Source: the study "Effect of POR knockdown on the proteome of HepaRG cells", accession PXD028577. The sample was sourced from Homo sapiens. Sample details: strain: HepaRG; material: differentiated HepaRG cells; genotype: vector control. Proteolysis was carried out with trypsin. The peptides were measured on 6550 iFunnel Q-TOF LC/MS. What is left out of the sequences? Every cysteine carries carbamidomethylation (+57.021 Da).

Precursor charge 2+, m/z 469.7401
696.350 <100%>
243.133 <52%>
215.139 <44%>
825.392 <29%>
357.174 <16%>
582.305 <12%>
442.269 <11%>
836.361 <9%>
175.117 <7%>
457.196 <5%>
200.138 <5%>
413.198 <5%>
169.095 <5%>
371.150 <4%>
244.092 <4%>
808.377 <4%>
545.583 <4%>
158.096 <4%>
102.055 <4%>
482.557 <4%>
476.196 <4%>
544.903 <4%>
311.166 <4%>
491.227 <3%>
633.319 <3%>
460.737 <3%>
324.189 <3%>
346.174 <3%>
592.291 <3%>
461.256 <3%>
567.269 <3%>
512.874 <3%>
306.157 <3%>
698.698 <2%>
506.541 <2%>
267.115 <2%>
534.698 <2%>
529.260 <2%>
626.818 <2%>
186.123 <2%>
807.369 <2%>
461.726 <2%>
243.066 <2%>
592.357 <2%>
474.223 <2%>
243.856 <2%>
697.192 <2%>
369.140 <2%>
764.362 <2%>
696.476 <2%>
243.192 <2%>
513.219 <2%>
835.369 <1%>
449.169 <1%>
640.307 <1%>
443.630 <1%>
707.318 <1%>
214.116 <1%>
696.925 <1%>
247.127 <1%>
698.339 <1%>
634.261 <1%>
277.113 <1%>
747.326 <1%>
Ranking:
  IENIYMR [0.99]
Elemental formula: C41H67N11O12S
Theoretical neutral mass: 937.4691 Da
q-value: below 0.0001
Protein's organism: Homo sapiens
Residues the ladder does not order: I4-Y5
Peak labels: 175.12 y(1), 306.16 y(2), 582.31 y(4), 696.35 y(5), 825.39 y(6), 413.20 y(6)++, 243.13 b(2), 357.17 b(3), 633.32 b(5), 764.36 b(6), 807.37 y(6)-H2O, 808.38 y(6)-NH3, 747.33 b(6)-NH3, 215.14 a(2), 460.74 parent-H2O++, 244.09 int. EN, 102.06 immonium E